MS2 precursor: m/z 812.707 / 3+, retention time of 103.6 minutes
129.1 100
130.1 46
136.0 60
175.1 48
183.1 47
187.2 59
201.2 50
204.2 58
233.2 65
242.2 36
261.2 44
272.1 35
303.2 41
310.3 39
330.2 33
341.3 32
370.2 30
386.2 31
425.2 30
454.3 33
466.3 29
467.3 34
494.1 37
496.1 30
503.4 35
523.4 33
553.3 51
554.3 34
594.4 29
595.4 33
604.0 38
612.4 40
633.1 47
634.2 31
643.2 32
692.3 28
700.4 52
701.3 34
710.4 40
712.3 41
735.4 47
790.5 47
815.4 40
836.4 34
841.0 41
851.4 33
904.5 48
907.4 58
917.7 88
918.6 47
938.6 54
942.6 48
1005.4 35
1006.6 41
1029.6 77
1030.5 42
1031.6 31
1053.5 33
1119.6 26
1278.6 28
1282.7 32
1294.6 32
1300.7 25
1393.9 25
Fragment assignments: 204.2 (y2), 303.2 (y3), 466.3 (y4), 553.3 (y5), 700.4 (y6), 942.6 (y8), 1029.6 (y9), 1300.7 (y12), 643.2 (b5), 790.5 (b6), 1005.4 (b8), 503.4 (b8²⁺), 612.4 (b10²⁺), 1294.6 (b11), 496.1 (b4-H2O), 136.0 (imm Y), 1030.5 (y9 13C)
Proposed sequence: MHMNEFNTMSALSEIFSYVGK
ID confidence: almost certain, 99%
Modified residues: none | Monoisotopic mass: 2435.0960 Da | Bond coverage: 13 of 20 | From protein: Plexin-A4 (Plxna4, Q80UG2) | Protein's organism: Mus musculus

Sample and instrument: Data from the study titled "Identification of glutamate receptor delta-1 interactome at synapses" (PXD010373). Species: Mus musculus. Sample details: strain: Swiss; material: brain synaptic membrane fraction; time: postnatal day 15; extract: immunoprecipitation, on-bead tryptic digest. The peptides come from proteins digested with trypsin. Instrument = Orbitrap Fusion Lumos; fragmentation = HCD. Fragments were measured at unit resolution, so match them within 0.5 m/z.